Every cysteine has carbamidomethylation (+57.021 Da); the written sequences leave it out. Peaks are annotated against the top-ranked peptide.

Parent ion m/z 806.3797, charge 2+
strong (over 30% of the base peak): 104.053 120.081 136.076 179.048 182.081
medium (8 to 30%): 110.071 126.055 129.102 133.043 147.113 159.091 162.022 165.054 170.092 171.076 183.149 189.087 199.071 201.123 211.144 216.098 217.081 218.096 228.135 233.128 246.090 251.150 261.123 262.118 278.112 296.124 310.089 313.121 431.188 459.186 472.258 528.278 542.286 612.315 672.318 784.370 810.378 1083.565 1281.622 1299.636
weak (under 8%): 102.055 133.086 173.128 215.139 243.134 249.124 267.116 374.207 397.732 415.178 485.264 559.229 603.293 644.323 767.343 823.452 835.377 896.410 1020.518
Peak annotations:
a1 102.055
Imm-M 104.053
Imm-H 110.071
Imm-F 120.081
Imm-Y 136.076
y1 182.081
PI-CO internal 183.149
a2 189.087
b2-H2O 199.071
PI internal 211.144
LT internal 215.139
b2 217.081
NM-CO internal 218.096
PY-CO internal 233.128
NM internal 246.090
PY internal 261.123
FN internal 262.118
b3-H2O 296.124
y2 313.121
PYL internal 374.207
b4-H2O 459.186
PIFN internal 472.258
PIFNM internal 603.293
PYLTH internal 612.315
y6-NH3 767.343
y6 784.370
b7-H2O 810.378
b9-H2O 1020.518
b11-H2O 1281.622
b11 1299.636
Putative peptide: ESPYLTHPIFNMY
Reliability: 0.85
Lower-ranked matches: something unlisted, 0.15
Mods: none
Matched intensity: 57%
Specificity: one end was not made by the enzyme
Residues whose order the peaks leave open: E1-S2, P3-H7, P8-N11

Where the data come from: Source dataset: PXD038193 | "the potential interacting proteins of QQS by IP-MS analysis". The sample derives from Arabidopsis thaliana. Digested with trypsin. Tandem mass spectra were obtained on LTQ by means of HCD fragmentation.